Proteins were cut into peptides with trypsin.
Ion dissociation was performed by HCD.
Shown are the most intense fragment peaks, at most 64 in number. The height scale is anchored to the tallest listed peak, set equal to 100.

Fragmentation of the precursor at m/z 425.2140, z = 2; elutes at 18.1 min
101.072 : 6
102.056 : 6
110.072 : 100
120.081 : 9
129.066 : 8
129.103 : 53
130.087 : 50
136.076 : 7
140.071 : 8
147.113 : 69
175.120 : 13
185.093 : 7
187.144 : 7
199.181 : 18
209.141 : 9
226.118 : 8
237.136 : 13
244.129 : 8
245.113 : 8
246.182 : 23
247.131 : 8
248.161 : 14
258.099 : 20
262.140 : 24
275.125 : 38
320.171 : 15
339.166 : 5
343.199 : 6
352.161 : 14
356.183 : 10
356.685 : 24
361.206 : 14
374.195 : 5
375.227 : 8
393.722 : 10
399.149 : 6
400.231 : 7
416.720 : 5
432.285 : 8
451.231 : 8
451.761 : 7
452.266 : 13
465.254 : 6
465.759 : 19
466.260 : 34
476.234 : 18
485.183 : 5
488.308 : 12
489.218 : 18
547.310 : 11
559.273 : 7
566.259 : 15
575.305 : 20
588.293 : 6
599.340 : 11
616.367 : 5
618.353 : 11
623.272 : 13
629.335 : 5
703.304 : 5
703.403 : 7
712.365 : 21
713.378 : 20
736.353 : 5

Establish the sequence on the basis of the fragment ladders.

Precursor m/z = 425.2140, charge = 2+, neutral mass = 848.413 Da.

y-ion ladder, read starting at the C-terminus, from H2O plus a proton (19.018):
y1 147.113: +128.095 = K
y2 262.140: +115.027 = D
y3 361.206: +99.066 = V
y4 476.234: +115.028 = D
y5 575.305: +99.071 = V
y6 712.365: +137.060 = H
Difference between MH+ and the last y ion: 137.06 = H

b ladder, starting at 1.007 for a proton, read from the N-terminus:
b2 275.125: +274.118 = a mass that would fit H + H
b3 374.195: +99.070 = V
b4 489.218: +115.023 = D
b5 588.293: +99.075 = V
b6 703.304: +115.011 = D
Subtract the last b ion from the whole peptide (MH+, less water): 128.11 = K

The spectrum matches HHVDVDK, whose calculated mass is 848.414 Da.

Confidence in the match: 99%
Marked peaks:
- 110.07: imm. H
- 129.10: y1-H2O
- 130.09: y1-NH3
- 147.11: y1
- 209.14: internal-HV-CO
- 237.14: internal-HV
- 244.13: y2-H2O
- 245.11: b4 2+
- 247.13: a2
- 262.14: y2
- 275.13: b2
- 343.20: y3-H2O
- 352.16: b6 2+
- 356.18: b3-H2O
- 356.69: y6 2+
- 361.21: y3
- 374.20: b3
- 451.23: internal-HVDV
- 476.23: y4
- 489.22: b4
- 575.31: y5
- 588.29: b5
- 703.30: b6
- 712.37: y6